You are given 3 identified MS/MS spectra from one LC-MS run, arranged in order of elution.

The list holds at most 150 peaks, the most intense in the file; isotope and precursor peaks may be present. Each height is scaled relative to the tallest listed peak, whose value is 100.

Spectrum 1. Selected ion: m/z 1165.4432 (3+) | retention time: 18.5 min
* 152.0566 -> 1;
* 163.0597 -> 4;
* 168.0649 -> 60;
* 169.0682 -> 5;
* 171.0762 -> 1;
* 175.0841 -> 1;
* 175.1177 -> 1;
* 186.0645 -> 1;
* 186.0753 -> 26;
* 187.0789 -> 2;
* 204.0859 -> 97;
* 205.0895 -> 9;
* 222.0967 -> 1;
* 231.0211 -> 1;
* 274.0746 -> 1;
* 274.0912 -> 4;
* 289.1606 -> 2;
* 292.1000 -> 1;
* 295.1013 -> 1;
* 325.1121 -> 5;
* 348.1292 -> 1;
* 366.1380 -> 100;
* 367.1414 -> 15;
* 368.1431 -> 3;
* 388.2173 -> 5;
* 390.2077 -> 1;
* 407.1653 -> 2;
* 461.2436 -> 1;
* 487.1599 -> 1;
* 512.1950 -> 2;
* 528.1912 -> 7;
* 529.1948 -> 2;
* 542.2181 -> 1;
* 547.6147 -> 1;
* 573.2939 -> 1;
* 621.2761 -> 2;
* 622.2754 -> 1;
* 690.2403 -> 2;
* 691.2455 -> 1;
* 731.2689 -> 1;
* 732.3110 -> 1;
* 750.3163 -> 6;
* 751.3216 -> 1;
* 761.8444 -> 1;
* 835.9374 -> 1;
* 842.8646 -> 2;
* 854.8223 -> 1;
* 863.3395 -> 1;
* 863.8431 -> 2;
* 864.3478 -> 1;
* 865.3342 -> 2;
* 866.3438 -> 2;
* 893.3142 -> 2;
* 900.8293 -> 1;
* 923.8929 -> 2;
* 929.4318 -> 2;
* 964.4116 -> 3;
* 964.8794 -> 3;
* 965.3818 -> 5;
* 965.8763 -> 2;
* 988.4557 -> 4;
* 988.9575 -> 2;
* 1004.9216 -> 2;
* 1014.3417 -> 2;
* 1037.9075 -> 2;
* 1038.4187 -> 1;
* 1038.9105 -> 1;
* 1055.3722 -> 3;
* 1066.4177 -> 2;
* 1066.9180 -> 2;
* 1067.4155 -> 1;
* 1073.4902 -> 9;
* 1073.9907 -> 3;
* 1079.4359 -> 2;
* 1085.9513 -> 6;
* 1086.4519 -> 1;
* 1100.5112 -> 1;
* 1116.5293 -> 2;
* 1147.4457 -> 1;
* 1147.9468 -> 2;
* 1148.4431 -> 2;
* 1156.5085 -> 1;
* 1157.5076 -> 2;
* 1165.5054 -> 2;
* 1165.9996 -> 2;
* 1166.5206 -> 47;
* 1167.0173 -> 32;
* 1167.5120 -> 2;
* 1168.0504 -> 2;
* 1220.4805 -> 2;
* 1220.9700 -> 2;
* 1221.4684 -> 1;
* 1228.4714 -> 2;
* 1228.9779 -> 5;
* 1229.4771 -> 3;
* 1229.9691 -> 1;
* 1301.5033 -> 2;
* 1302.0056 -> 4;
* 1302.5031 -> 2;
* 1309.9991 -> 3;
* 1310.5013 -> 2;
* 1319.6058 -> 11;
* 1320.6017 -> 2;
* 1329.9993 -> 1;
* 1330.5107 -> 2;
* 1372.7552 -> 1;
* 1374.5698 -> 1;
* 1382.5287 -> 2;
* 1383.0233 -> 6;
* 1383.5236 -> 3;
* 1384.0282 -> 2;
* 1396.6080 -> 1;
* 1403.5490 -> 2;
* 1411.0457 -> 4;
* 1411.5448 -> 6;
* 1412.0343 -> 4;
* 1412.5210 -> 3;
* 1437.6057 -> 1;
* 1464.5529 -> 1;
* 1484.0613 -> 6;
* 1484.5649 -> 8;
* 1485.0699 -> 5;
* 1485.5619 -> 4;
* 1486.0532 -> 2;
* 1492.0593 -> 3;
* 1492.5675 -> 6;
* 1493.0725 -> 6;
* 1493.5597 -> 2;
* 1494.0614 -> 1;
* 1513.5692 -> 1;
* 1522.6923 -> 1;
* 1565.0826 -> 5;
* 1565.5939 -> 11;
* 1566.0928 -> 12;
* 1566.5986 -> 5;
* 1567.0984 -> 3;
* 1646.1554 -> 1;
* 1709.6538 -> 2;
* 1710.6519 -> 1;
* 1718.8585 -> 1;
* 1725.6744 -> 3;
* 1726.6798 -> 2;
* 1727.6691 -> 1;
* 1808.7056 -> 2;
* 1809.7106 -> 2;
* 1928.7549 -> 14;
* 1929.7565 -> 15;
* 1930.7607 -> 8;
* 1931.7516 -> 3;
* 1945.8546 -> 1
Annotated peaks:
* 168.06 = HexNAc-2H2O
* 169.07 = HexNAc-2H2O 13C
* 175.12 = y1
* 186.08 = HexNAc-H2O
* 187.08 = HexNAc-H2O 13C
* 204.09 = HexNAc
* 205.09 = HexNAc 13C
* 289.16 = y3
* 366.14 = HexHexNAc
* 367.14 = HexHexNAc 13C
* 368.14 = HexHexNAc 13C2
* 390.21 = y4
* 512.20 = HexHexNAcFuc
* 528.19 = Hex2HexNAc
* 529.19 = Hex2HexNAc 13C
* 621.28 = y6
* 622.28 = y6 13C
* 750.32 = y7
* 751.32 = y7 13C
* 863.34 = Y0++
* 863.84 = Y0++ 13C
* 864.35 = Y0++ 13C2
* 964.41 = y9
* 964.88 = Y1++
* 965.38 = Y1++ 13C
* 965.88 = Y1++ 13C2
* 1037.91 = Y1+Fuc++
* 1066.42 = Y2++
* 1066.92 = Y2++ 13C
* 1067.42 = Y2++ 13C2
* 1079.44 = y10
* 1147.45 = Y3++
* 1147.95 = Y3++ 13C
* 1148.44 = Y3++ 13C2
* 1228.47 = Y4++
* 1228.98 = Y4++ 13C
* 1229.48 = Y4++ 13C2
* 1229.97 = Y4++ 13C3
* 1725.67 = Y0
* 1726.68 = Y0 13C
* 1727.67 = Y0 13C2
* 1928.75 = Y1
* 1929.76 = Y1 13C
* 1930.76 = Y1 13C2
* 1931.75 = Y1 13C3
Sequence: VN[+1768.6395]GSC[+57.0215]EDVDEC[+57.0215]ATGGR
Posterior probability: 90%
Modifications: an N-glycan of composition HexNAc4Hex5Fuc1 on N2, carbamidomethylation on C5 and carbamidomethylation on C11; Share of listed intensity explained: 56%

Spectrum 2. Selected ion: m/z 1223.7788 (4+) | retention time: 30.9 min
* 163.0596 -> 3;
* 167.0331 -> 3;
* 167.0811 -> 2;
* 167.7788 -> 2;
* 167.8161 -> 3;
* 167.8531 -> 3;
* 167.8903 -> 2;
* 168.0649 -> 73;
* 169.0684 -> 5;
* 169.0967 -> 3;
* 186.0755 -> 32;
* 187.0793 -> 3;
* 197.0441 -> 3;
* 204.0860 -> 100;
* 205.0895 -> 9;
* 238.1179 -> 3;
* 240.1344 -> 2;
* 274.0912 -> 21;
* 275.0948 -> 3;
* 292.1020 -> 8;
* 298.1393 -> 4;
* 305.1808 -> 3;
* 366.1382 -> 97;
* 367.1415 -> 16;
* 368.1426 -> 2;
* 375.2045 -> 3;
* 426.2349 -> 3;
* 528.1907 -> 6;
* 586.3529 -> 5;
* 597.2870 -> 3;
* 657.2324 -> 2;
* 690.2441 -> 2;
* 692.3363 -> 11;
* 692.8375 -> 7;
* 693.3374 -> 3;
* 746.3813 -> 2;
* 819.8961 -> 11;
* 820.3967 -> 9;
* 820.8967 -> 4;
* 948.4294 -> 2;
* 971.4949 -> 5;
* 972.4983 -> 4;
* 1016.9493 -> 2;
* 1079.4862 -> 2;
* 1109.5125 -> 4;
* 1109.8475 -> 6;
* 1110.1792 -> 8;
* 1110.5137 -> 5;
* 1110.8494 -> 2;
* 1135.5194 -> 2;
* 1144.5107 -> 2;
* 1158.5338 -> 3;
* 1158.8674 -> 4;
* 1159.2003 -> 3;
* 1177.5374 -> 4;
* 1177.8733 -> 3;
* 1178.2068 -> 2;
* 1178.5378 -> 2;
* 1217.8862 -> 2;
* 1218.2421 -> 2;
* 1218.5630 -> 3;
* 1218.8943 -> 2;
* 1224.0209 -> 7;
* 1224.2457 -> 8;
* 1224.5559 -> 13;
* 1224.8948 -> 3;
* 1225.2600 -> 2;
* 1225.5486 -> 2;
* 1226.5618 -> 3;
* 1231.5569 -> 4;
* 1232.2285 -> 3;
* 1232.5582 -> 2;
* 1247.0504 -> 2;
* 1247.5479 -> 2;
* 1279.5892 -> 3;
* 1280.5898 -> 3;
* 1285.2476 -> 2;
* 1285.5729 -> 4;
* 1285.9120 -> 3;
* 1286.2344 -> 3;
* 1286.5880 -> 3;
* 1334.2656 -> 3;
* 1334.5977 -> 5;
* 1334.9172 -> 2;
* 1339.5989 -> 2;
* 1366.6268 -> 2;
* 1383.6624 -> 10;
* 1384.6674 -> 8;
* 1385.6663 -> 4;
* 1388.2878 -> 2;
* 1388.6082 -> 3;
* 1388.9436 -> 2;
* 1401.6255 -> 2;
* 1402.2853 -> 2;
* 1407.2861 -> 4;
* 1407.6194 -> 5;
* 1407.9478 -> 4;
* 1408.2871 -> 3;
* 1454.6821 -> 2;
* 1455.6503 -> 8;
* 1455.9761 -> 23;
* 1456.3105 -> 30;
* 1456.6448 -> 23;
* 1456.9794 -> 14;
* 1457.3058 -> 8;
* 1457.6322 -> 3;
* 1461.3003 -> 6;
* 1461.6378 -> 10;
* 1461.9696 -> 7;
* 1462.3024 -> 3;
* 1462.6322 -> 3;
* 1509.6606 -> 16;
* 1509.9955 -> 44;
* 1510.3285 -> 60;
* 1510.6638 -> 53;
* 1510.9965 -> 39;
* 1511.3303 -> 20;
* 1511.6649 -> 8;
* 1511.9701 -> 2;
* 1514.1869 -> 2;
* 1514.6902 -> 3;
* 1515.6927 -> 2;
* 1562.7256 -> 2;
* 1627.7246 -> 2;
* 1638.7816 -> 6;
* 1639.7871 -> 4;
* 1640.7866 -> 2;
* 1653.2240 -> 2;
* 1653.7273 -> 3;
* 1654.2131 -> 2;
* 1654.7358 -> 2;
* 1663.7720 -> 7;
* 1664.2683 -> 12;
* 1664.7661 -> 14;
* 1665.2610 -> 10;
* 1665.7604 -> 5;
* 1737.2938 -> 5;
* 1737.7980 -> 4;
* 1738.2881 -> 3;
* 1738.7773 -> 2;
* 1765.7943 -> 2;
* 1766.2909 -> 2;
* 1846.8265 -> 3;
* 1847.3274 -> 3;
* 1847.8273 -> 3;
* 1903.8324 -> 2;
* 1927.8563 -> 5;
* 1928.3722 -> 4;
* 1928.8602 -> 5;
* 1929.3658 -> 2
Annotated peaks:
* 168.06 = HexNAc-2H2O
* 169.07 = HexNAc-2H2O 13C
* 169.10 = internal PA
* 186.08 = HexNAc-H2O
* 187.08 = HexNAc-H2O 13C
* 204.09 = HexNAc
* 205.09 = HexNAc 13C
* 298.14 = internal PAE
* 366.14 = HexHexNAc
* 367.14 = HexHexNAc 13C
* 368.14 = HexHexNAc 13C2
* 375.20 = y3
* 426.23 = internal PAEK
* 528.19 = Hex2HexNAc
* 597.29 = b6
* 948.43 = y8
* 1109.51 = Y1+++
* 1109.85 = Y1+++ 13C
* 1110.18 = Y1+++ 13C2
* 1110.51 = Y1+++ 13C3
* 1285.25 = Y4+++
* 1285.57 = Y4+++ 13C
* 1285.91 = Y4+++ 13C2
* 1366.63 = b25-NH3++
* 1663.77 = Y1++
* 1664.27 = Y1++ 13C
* 1664.77 = Y1++ 13C2
* 1665.26 = Y1++ 13C3
Sequence: ALDPAEKPLC[+57.0215]LSNENASHVEC[+57.0215]ELGNPMK carrying about 1769 Da of N-glycan of unsettled composition
Posterior probability: 90%

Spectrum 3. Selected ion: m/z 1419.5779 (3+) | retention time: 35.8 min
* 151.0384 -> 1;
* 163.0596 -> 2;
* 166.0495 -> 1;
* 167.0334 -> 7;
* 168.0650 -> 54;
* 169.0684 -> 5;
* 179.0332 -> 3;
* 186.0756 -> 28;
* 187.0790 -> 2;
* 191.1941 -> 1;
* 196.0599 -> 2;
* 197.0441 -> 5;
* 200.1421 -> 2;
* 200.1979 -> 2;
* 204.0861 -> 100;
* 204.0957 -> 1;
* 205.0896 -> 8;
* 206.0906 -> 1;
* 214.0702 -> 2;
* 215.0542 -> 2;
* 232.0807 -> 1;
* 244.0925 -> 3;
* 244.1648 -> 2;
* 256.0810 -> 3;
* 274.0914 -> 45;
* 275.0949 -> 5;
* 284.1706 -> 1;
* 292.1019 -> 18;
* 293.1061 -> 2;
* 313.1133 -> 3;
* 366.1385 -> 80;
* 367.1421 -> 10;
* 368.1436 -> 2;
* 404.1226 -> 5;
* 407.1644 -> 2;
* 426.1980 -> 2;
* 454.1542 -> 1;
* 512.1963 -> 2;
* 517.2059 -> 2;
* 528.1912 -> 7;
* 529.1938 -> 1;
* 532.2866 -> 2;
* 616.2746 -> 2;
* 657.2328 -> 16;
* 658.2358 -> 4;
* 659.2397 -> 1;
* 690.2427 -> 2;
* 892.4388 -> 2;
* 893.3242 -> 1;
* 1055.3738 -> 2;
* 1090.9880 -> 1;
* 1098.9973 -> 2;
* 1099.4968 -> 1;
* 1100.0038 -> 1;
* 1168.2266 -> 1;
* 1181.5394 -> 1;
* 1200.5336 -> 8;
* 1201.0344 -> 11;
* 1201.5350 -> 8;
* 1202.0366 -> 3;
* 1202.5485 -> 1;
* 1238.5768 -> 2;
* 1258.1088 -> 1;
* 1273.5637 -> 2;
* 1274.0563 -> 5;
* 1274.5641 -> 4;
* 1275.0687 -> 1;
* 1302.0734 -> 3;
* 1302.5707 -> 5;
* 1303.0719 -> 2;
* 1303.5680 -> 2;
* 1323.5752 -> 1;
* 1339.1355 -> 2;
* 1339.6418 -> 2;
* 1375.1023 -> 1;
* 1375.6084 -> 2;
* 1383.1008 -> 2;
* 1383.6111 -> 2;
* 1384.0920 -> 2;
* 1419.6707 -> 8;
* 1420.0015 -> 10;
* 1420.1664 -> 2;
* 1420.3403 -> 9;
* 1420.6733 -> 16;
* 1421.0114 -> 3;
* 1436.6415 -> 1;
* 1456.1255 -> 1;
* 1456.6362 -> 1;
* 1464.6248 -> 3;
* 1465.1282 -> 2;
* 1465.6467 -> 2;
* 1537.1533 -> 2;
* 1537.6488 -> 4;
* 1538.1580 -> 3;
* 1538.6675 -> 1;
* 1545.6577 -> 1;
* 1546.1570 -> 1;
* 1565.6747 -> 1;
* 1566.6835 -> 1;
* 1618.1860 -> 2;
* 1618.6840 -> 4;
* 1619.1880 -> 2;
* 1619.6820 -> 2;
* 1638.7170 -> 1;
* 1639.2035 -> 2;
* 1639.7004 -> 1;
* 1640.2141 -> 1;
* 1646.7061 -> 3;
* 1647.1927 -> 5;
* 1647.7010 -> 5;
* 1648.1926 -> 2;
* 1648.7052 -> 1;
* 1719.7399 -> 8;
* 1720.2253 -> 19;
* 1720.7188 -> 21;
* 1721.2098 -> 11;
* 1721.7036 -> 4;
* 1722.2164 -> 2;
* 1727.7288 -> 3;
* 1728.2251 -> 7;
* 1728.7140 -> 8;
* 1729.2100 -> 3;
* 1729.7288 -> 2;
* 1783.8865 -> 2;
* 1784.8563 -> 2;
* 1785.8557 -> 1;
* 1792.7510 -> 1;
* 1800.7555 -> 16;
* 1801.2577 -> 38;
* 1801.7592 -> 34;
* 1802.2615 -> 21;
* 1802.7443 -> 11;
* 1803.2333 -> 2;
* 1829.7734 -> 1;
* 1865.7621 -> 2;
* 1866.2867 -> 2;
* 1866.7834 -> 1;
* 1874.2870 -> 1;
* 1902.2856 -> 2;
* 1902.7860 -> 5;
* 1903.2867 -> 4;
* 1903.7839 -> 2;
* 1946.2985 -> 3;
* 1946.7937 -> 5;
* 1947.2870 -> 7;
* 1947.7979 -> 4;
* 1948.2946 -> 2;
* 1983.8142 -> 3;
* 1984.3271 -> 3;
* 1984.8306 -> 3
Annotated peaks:
* 168.07 = HexNAc-2H2O
* 169.07 = HexNAc-2H2O 13C
* 186.08 = HexNAc-H2O
* 187.08 = HexNAc-H2O 13C
* 204.09 = HexNAc
* 205.09 = HexNAc 13C
* 206.09 = HexNAc 13C2
* 244.09 = b2
* 274.09 = NeuAc-H2O
* 275.09 = NeuAc-H2O 13C
* 284.17 = y2
* 292.10 = NeuAc
* 293.11 = NeuAc 13C
* 366.14 = HexHexNAc
* 367.14 = HexHexNAc 13C
* 368.14 = HexHexNAc 13C2
* 404.12 = b3
* 512.20 = HexHexNAcFuc
* 517.21 = b4
* 528.19 = Hex2HexNAc
* 529.19 = Hex2HexNAc 13C
* 532.29 = y4
* 616.27 = b5
* 657.23 = HexHexNAcNeuAc
* 658.24 = HexHexNAcNeuAc 13C
* 659.24 = HexHexNAcNeuAc 13C2
* 1099.00 = Y0++
* 1099.50 = Y0++ 13C
* 1100.00 = Y0++ 13C2
* 1200.53 = Y1++
* 1201.03 = Y1++ 13C
* 1201.54 = Y1++ 13C2
* 1202.04 = Y1++ 13C3
* 1273.56 = Y1+Fuc++
* 1274.06 = Y1+Fuc++ 13C
* 1274.56 = Y1+Fuc++ 13C2
* 1275.07 = Y1+Fuc++ 13C3
* 1302.07 = Y2++
* 1302.57 = Y2++ 13C
* 1303.07 = Y2++ 13C2
* 1303.57 = Y2++ 13C3
* 1375.10 = Y2+Fuc++
* 1375.61 = Y2+Fuc++ 13C
* 1383.10 = Y3++
* 1383.61 = Y3++ 13C
* 1436.64 = b12
Sequence: DQC[+57.0215]IVDDITYNVN[+2059.7349]DTFHK
Posterior probability: 90%
Modifications: carbamidomethylation on C3 and an N-glycan of composition HexNAc4Hex5Fuc1NeuAc1 on N13; Share of listed intensity explained: 52%

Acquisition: Cleavage enzyme: trypsin. MS2 fragmentation method: HCD.